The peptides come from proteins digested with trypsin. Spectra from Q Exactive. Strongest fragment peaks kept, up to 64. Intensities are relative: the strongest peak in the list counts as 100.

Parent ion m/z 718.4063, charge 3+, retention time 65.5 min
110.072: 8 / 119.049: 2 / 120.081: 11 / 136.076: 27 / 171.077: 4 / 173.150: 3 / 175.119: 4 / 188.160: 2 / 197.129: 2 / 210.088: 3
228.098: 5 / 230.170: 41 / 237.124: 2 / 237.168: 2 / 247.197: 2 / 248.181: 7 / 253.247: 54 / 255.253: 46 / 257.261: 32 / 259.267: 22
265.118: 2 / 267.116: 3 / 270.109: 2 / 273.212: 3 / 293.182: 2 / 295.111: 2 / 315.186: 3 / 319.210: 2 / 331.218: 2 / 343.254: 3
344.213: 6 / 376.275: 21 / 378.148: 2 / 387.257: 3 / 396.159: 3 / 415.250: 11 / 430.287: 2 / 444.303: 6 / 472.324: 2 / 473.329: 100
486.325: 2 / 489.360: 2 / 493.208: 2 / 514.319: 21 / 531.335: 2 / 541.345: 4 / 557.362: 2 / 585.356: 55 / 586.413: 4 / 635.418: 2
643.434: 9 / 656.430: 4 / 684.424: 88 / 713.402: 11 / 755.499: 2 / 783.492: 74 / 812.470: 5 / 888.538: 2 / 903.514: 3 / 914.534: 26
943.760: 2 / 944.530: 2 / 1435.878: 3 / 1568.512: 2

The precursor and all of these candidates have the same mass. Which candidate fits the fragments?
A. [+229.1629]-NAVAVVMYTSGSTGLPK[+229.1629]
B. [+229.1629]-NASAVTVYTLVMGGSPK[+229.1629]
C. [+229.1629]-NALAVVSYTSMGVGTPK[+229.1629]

(A)

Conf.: 99%
Interpreted peaks:
473.329  y2
684.424  b5
783.492  b6
585.356  b4
230.170  tag ion
136.076  immonium Y
914.534  b7
376.275  y1
514.319  b3
415.250  b2
643.434  y4
344.213  b1
586.413  y3
656.430  a5
387.257  a2
267.116  MY-CO internal
396.159  MYT internal
237.168  y2 2+
265.118  YT internal
755.499  a6
486.325  a3
378.148  MYT-H2O internal
888.538  y7
557.362  a4
237.124  YT-CO internal
295.111  MY internal